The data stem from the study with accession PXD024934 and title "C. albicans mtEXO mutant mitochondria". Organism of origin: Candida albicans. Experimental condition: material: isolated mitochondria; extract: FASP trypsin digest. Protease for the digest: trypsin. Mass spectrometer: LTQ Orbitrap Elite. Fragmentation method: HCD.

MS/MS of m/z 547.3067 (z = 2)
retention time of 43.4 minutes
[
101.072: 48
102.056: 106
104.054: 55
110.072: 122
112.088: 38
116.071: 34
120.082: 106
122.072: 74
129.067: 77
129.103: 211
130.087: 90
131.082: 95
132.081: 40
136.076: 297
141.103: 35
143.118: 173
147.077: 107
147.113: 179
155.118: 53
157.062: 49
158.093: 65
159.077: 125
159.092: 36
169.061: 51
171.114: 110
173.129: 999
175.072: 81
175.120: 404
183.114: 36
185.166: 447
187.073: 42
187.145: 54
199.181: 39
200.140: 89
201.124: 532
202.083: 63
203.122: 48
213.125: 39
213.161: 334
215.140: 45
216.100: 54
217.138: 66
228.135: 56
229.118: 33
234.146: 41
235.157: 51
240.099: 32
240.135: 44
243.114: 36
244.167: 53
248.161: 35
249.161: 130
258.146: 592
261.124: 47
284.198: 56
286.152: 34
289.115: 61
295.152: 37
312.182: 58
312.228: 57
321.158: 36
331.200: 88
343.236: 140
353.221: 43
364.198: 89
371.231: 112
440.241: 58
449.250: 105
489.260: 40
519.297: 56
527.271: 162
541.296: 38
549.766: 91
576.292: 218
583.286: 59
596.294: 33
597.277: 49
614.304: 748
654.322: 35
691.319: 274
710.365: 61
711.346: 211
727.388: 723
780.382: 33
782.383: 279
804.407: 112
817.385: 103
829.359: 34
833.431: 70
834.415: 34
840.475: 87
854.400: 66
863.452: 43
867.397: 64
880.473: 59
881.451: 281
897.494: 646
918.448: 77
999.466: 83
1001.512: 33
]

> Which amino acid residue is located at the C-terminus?
Arginine, symbol R.

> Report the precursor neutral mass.
1092.599 Da, from (m/z − 1.00728) × 2.

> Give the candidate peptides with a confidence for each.
#1 VIVAGASAYSR (99%)

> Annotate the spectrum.
112.088 = imm. R-NH3, 136.076 = imm. Y, 158.093 = y1-NH3, 175.120 = y1, 185.166 = a2, 213.161 = b2, 312.228 = b3, 489.260 = y10-NH3^2+, 583.286 = y5, 654.322 = y6, 711.346 = y7, 782.383 = y8, 881.451 = y9
Probable co-eluting peptide: SSNLDSWQR, charge 2, m/z 546.76; its peaks: 175.072 = b2, 289.115 = b3, 576.292 = y4, 691.319 = y5, 804.407 = y6, 918.448 = y7